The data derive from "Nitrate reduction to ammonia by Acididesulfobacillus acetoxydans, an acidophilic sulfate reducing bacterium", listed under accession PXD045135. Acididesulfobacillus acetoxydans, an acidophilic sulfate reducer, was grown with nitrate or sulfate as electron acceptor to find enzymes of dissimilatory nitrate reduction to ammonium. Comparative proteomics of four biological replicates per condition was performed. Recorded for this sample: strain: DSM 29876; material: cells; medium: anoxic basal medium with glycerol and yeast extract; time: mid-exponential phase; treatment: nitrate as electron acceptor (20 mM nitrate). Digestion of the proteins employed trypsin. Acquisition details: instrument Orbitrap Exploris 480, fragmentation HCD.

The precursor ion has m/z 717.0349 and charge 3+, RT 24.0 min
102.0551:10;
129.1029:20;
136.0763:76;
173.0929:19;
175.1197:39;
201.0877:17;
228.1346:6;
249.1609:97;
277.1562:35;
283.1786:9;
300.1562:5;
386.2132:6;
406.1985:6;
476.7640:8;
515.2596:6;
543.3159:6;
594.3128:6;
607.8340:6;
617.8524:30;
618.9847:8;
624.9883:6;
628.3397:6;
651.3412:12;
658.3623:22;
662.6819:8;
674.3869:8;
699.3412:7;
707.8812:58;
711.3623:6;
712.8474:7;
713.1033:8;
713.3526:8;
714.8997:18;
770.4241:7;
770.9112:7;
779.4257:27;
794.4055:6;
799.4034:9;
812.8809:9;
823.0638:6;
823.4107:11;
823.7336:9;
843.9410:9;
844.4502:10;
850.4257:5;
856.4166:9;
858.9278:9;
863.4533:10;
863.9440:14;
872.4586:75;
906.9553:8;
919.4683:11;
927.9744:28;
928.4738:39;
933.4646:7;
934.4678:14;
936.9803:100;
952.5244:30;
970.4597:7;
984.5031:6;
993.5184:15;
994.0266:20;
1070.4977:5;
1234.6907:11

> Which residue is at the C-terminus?
Arginine, i.e. R.

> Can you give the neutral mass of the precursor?
By the relation M = (m/z − 1.00728) × 3, M is 2148.083 Da.

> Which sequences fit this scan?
{"YLEGEELTEEEIRGGIRR": 0.99}

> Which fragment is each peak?
m/z 102.0551: imm E
m/z 136.0763: imm Y
m/z 175.1197: y1
m/z 228.1346: GGI internal
m/z 249.1609: a2
m/z 277.1562: b2
m/z 300.1562: LEG internal
m/z 406.1985: b3
m/z 543.3159: y9²⁺
m/z 607.8340: y10²⁺
m/z 624.9883: y16³⁺
m/z 658.3623: y11²⁺
m/z 662.6819: y17³⁺
m/z 711.3623: prec-NH3³⁺
m/z 714.8997: y12²⁺
m/z 770.4241: y13-H2O²⁺
m/z 770.9112: y13-NH3²⁺
m/z 779.4257: y13²⁺
m/z 843.9410: y14²⁺
m/z 844.4502: y14²⁺+i
m/z 863.4533: y15-H2O²⁺
m/z 863.9440: y15-NH3²⁺
m/z 872.4586: y15²⁺
m/z 927.9744: y16-H2O²⁺
m/z 928.4738: y16-NH3²⁺
m/z 936.9803: y16²⁺
m/z 993.5184: y17²⁺
m/z 994.0266: y17²⁺+i
Probably co-isolated: AETDVVTISHHHFDHDAVQVLPGKPQVIEGPGR, charge 5, m/z 717.97; its peaks: b2 201.0877, y5 515.2596, y6 628.3397, y9 952.5244, y12 1234.6907